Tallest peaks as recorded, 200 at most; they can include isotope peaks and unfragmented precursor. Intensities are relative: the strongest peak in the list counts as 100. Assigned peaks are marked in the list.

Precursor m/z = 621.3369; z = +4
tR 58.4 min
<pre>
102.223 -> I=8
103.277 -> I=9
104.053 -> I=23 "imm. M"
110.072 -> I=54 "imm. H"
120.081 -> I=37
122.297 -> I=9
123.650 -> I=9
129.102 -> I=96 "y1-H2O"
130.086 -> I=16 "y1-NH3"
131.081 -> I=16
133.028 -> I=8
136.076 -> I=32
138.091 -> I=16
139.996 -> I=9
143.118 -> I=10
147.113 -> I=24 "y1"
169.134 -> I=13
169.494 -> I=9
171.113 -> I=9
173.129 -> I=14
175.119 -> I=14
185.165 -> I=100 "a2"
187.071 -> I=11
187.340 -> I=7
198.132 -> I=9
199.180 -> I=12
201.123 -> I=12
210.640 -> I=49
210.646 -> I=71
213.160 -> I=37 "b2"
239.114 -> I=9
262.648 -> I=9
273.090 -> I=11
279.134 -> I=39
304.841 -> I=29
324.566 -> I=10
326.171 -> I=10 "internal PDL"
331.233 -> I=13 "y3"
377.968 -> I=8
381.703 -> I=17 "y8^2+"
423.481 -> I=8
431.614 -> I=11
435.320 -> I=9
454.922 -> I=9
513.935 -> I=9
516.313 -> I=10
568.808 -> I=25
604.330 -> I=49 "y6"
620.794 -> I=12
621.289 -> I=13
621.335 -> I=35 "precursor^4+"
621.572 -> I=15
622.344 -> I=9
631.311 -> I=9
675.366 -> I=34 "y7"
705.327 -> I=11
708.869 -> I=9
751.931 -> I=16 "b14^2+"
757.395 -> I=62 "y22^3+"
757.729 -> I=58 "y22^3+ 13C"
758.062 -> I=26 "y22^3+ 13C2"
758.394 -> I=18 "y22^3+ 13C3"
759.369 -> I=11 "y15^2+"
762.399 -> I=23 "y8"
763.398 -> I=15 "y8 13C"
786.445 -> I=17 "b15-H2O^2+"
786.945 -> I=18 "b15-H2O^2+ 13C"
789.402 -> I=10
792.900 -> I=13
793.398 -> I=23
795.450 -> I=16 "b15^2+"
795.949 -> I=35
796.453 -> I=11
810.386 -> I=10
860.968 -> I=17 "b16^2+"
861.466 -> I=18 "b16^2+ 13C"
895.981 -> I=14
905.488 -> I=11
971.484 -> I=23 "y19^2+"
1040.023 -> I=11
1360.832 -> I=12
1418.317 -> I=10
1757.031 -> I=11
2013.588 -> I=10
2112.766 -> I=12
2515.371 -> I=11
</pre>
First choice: VISLKPDLVLAHESSMSASADAIK
Estimated probability: 0.90
PTMs: none | Molecular formula: C108H184N28O36S | Theoretical neutral mass: 2481.3149 Da | Mass error: +1.5 ppm | Matched intensity: 49% | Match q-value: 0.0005 | Observed mass: 2481.318 Da | Stretches of unproven order: V1-I2, S3-K5, P6-V9, L10-S14, S19-D21, A22-I23

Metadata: The sample analysed here came from Bacillus subtilis subsp. subtilis str. 168. Sample conditions: strain: 168; material: cell debris (insoluble fraction); treatment: in-cell crosslinking with DSSO; fraction: SCX 14. Digestion enzyme: trypsin. The mass spectrometer used for acquisition was Q Exactive HF.